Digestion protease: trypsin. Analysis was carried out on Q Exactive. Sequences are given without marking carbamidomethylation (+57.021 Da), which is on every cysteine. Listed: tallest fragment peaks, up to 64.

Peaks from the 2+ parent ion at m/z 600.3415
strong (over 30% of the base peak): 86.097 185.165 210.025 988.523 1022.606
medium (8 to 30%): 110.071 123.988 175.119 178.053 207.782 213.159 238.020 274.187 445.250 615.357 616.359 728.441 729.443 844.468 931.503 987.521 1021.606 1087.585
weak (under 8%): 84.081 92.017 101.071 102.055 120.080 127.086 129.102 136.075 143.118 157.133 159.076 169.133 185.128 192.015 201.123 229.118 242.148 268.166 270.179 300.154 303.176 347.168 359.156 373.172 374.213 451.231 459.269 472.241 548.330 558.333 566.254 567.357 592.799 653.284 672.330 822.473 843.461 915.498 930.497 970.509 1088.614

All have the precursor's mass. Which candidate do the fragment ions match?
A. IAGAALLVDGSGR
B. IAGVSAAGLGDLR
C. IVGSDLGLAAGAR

C, which is IVGSDLGLAAGAR. A count of matched b and y ions gives 3 for A, 3 for B and 13 for C.

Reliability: firm
Assigned peaks:
- y1 +R, 175.119
- y3 +GA, 303.176
- y4 +A, 374.213
- y5 +A, 445.250
- y6 +L, 558.333
- y7 +G, 615.357
- y8 +L, 728.441
- y9 +D, 843.461
- y10 +S, 930.497
- y11 +G, 987.521
- b2 +IV, 213.159
- b3 +G, 270.179
- b5 +SD, 472.241
- a2, 185.165
- GLA internal, 242.148
- VGSD internal, 359.156
- GSDL internal, 373.172
- L/I immonium, 86.097